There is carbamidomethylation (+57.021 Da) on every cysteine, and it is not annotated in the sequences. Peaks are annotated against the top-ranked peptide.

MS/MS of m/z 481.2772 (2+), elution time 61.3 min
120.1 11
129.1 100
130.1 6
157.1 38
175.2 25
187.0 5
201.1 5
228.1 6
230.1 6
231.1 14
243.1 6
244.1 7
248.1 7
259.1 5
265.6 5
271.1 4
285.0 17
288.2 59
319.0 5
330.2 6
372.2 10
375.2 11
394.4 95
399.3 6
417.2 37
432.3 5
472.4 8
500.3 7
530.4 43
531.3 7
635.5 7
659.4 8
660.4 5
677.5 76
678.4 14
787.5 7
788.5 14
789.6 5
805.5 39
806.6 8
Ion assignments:
| m/z | ion |
|---|---|
| 175.2 | y1 |
| 288.2 | y2 |
| 417.2 | y3 |
| 530.4 | y4 |
| 677.5 | y5 |
| 805.5 | y6 |
| 157.1 | b2 |
| 432.3 | b4 |
| 399.3 | y3-H2O |
| 659.4 | y5-H2O |
| 788.5 | y6-NH3 |
| 129.1 | a2 |
| 472.4 | p-H2O++ |
| 120.1 | F immonium |
| 531.3 | y4 iso1 |
| 678.4 | y5 iso1 |
| 789.6 | y6-NH3 iso1 |
| 806.6 | y6 iso1 |
Peptide call: GVQFLELR (confident, 99%)
Theoretical neutral mass: 960.5393 Da
Mass error: +0.6 ppm
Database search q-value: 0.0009
From protein: Imidazole glycerol phosphate synthase subunit HisF (hisF, A9W5U0)
Observed mass: 960.540 Da
Order not fixed by the main ion series: G1-V2

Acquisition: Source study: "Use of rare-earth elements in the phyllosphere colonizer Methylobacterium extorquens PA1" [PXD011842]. Species sampled: Methylorubrum extorquens PA1. Sample conditions: strain: PA1; material: bacterial cells. Enzymatic digestion was performed using trypsin. Spectra were recorded on Orbitrap Fusion using HCD fragmentation. MS2 resolution: low (0.5 m/z tolerance).